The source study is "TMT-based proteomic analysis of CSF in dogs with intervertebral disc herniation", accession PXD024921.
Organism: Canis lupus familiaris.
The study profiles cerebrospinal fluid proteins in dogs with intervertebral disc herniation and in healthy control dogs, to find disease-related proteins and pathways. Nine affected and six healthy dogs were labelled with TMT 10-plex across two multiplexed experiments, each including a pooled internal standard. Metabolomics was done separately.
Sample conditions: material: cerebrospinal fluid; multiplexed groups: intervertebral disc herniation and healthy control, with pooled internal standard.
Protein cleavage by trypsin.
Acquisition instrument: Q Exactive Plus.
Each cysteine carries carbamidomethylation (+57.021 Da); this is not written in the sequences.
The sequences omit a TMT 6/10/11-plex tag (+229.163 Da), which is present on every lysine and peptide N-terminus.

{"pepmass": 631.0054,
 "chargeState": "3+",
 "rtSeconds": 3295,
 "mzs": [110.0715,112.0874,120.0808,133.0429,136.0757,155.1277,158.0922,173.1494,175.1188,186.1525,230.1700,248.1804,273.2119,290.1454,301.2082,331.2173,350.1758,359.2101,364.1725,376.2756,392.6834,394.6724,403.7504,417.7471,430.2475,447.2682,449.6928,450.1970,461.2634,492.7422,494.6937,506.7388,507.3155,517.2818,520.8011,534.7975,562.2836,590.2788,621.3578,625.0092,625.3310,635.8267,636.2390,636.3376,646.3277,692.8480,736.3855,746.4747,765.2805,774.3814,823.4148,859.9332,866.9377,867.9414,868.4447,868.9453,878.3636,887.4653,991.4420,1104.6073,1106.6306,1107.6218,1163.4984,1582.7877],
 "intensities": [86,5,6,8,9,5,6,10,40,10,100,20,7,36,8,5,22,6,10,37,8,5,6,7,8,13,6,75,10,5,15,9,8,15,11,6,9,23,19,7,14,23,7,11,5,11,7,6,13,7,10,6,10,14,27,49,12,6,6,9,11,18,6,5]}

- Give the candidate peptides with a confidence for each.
  KCSSFSDNMK
Estimated probability: 99%
Next best: n/a

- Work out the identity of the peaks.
  imm F 120.0808
imm C(cam) 133.0429
cleaved tag 230.1700
y1 376.2756
b3 2+ 417.7471
b4 2+ 461.2634
y2 507.3155
b5 2+ 534.7975
y3 621.3578
p-NH3 3+ 625.3310
b7 2+ 635.8267
b8 2+ 692.8480
y4 736.3855
y5 823.4148